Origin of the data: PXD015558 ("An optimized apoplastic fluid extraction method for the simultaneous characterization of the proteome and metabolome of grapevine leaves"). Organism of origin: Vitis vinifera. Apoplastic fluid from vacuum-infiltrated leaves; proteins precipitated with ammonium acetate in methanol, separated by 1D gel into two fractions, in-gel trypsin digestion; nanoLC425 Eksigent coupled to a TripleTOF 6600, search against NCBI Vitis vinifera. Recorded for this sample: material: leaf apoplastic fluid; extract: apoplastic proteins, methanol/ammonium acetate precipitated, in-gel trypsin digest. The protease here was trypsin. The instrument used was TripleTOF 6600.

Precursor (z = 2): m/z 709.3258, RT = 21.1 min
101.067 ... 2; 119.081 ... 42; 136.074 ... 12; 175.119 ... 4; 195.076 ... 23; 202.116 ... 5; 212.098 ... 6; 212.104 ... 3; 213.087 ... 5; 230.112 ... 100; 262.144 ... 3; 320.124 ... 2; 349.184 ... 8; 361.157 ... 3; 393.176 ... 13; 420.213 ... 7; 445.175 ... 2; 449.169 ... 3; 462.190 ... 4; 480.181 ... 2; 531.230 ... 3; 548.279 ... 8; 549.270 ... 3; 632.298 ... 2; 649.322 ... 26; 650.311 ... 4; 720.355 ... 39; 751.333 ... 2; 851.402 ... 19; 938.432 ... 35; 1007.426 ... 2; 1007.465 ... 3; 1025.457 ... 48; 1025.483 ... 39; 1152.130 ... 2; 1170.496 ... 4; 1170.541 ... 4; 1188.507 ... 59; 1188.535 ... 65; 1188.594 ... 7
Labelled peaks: b2 at 230.112; y11 at 1188.535; y10 at 1025.457; y7 at 720.355; y9 at 938.432; y6 at 649.322; y8 at 851.402; b3 at 393.176; imm(Y) at 136.074; y5 at 548.279; y3 at 349.184; y4 at 420.213; b2-NH3 at 213.087; a2 at 202.116; y1 at 175.119; y11-H2O at 1170.541; b4-H2O at 462.190; y10-H2O at 1007.465; b2-H2O at 212.104; y2 at 262.144; y6-NH3 at 632.298
Rank 1: TQYSSMATQASSR - 99%
Modified residues: none
Formula: C56H92N18O23S
Matched intensity: 66%
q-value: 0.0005
Neutral mass: 1416.637 Da